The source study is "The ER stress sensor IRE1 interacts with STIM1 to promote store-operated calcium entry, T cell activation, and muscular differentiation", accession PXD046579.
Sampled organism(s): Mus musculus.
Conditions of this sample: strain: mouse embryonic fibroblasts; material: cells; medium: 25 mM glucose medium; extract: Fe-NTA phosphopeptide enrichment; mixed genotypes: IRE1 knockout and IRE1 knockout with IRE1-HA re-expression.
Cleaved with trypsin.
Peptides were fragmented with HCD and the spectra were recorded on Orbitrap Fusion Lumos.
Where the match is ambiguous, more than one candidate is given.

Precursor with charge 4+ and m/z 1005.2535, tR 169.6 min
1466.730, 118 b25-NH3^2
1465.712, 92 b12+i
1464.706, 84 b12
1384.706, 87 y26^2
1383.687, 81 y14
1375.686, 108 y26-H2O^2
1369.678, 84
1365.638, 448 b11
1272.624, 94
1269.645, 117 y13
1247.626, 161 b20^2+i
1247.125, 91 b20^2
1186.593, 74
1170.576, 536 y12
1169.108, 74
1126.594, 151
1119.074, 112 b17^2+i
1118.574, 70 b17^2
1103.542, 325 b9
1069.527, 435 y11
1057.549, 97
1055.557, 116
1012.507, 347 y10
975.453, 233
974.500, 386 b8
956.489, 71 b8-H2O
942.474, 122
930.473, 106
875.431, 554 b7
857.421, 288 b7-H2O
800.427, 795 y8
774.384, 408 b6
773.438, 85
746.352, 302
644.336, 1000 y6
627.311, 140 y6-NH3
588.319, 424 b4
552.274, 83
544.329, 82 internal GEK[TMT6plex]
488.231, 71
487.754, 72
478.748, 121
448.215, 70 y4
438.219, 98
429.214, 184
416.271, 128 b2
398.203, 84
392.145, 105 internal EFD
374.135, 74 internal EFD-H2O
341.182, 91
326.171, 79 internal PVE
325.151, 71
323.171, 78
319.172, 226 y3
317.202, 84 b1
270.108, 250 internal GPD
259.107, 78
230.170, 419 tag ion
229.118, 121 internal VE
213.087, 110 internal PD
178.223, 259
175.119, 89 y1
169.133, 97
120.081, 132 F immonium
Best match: [TMT6plex]-SVGDGETVEFDVVEGEK[TMT6plex]GAEAANVTGPDGVPVEGSR
Match probability: 0.99
Elemental formula: C165[13C]8H275N43[15N]2O64
Calculated mass: 4016.9857 Da
Precursor error: -0.2 ppm
Share of listed intensity explained: 76%
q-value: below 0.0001
Stretches of unproven order: G3-D4, G5-E6, V13-K17, G18-E20, P27-D28, G29-V30, P31-V32, G34-S35